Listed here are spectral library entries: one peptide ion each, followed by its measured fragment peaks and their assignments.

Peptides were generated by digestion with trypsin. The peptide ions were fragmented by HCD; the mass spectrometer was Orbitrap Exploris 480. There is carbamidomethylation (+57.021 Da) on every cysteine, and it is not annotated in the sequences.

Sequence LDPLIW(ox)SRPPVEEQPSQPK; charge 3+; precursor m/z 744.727
120.08 67 | 129.10 302 <y1-18> |
130.09 63 <y1-17> | 136.08 236 |
143.12 95 | 147.11 148 <y1> |
159.09 53 <imm(W)> | 169.14 50 <internal PV-28> |
171.11 63 | 172.07 84 |
175.09 58 | 175.12 148 |
181.10 152 | 183.12 97 |
183.15 665 <internal PL-28> | 185.09 67 <internal PS> |
185.17 54 | 197.13 47 <internal PV> |
199.11 107 | 201.12 145 <a2> |
211.14 568 <internal PL> | 213.09 49 <internal DP> |
213.16 51 | 215.14 107 |
226.15 96 <y2-18> | 228.99 86 |
229.12 129 <b2> | 243.13 70 |
244.17 619 <y2> | 251.11 48 |
280.17 187 | 295.14 53 |
298.18 185 <a3> | 313.15 68 <internal QPS> |
314.12 49 | 324.12 57 |
324.23 109 <internal PLI> | 326.17 208 <b3> |
341.22 54 | 354.22 52 |
355.20 58 <y3-17> | 357.18 51 |
369.21 218 | 411.26 55 <a4> |
430.30 107 | 439.26 87 <b4> |
447.22 60 | 486.24 47 |
488.29 62 | 498.17 48 |
498.28 77 | 516.29 111 |
546.29 57 | 552.34 47 <b5> |
556.31 218 <y5> | 572.32 131 |
582.83 49 | 618.32 89 <y11(2+)> |
630.37 68 | 631.34 57 |
668.69 194 <y17(3+)> | 684.38 50 |
696.37 101 <y12(2+)> | 724.88 66 |
726.43 86 | 727.41 144 |
735.38 99 | 739.88 282 <y13(2+)> |
769.44 78 <internal PLIW(ox)SR> | 832.42 54 |
835.43 67 | 836.42 55 |
840.92 995 <y14(2+)> | 843.46 54 |
864.39 77 | 872.48 111 |
873.49 154 | 897.46 999 <y15(2+)> |
942.45 61 <y8> | 954.01 327 <y16(2+)> |
997.48 78 | 998.51 73 |
1000.52 55 | 1001.58 63 |
1002.53 225 <y17(2+)> | 1125.54 116 |
1138.60 49 | 1157.59 60 |
1164.54 78 | 1174.61 53 |
1235.62 164 <y11> | 1238.61 106 |
1245.58 77 | 1277.62 58 |
1409.72 53 | 1437.69 127 |
1438.68 75 | 1448.77 80 |
1449.80 49 | 1550.77 115
How sure: good

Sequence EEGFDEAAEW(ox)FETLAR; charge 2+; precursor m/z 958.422
120.08 999 <imm(F)> | 130.07 170 |
132.08 97 | 133.04 208 |
136.08 81 | 158.09 126 <y1-17> |
159.09 411 <imm(W)> | 169.13 598 |
175.12 658 <y1> | 177.10 139 |
187.09 101 | 191.12 76 |
197.13 220 | 200.14 211 |
213.09 164 | 219.11 118 |
228.13 623 | 228.99 179 |
229.13 156 | 231.10 149 <a2> |
233.17 125 | 241.08 262 <b2-18> |
245.08 134 | 246.16 229 <y2> |
255.15 297 | 259.09 100 <b2> |
261.16 218 | 263.10 78 |
272.18 670 | 283.15 77 |
284.13 100 | 298.10 111 <b3-18> |
299.17 755 | 316.12 188 <b3> |
320.12 165 <internal GFD> | 332.20 137 |
333.16 272 | 356.17 107 |
357.16 159 | 392.20 77 |
393.23 169 | 401.22 192 |
409.22 88 | 417.18 112 |
418.25 149 | 429.21 158 |
446.24 182 | 447.24 247 |
460.28 172 <y4> | 480.26 105 |
522.27 122 | 532.25 73 |
560.19 114 | 588.33 106 |
589.33 173 <y5> | 593.33 545 |
594.35 249 | 616.32 111 |
648.32 77 | 736.40 219 <y6> |
740.37 477 | 788.40 74 |
805.42 535 | 869.41 376 |
887.50 114 | 899.45 83 |
915.49 206 | 936.46 236 |
938.47 348 <y7> | 970.46 438 |
1023.49 490 | 1024.49 566 |
1067.52 406 <y8> | 1071.51 503 |
1122.55 153 | 1138.55 625 <y9> |
1154.54 409 | 1155.54 594 |
1198.61 103 | 1209.59 426 <y10> |
1225.57 493 | 1226.58 809 |
1231.54 817 | 1330.61 208 |
1338.63 227 <y11> | 1345.68 97 |
1356.61 369 | 1357.62 796 |
1359.60 119 | 1427.66 428 |
1428.68 490 | 1446.73 161 |
1453.66 308 <y12> | 1469.71 131 |
1470.70 466 | 1472.73 78 |
1617.78 147 | 1657.77 112 <y14> |
1658.74 113 | 1958.91 129
How sure: good